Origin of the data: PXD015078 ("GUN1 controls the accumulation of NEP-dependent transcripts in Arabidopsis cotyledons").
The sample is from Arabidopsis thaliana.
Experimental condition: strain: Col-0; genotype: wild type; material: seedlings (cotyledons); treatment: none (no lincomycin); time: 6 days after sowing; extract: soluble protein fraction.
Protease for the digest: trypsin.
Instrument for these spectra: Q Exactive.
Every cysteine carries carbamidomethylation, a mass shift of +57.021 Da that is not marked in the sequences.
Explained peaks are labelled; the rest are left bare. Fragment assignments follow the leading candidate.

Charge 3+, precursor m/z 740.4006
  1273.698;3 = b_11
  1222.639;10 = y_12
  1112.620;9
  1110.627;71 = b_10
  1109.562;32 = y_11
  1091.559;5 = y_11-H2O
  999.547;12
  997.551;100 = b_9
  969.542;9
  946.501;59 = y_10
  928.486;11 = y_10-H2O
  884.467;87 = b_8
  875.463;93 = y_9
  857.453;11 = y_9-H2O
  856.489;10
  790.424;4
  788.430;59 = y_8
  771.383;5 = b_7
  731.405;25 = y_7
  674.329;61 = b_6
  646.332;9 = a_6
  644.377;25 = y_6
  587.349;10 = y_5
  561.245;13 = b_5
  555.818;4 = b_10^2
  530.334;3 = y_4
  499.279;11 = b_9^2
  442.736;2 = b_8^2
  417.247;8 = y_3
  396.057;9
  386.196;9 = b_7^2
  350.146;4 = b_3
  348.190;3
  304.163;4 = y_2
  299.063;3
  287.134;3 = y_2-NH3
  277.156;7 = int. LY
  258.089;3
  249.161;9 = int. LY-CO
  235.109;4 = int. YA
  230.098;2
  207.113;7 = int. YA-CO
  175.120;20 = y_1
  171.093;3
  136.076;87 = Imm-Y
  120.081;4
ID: [Gln->pyro-Glu]-QTHPNLPLILYASGSGGLLER (99%)
PTMs: cyclisation to pyroglutamate on the N-terminus | Formula: C100H159N27O30 | Mass error: +2.4 ppm | Share of listed intensity explained: 92% | Backbone bonds with an ion: 17 of 20 | Order not shown by the fragments: Q1-H3, P4-N5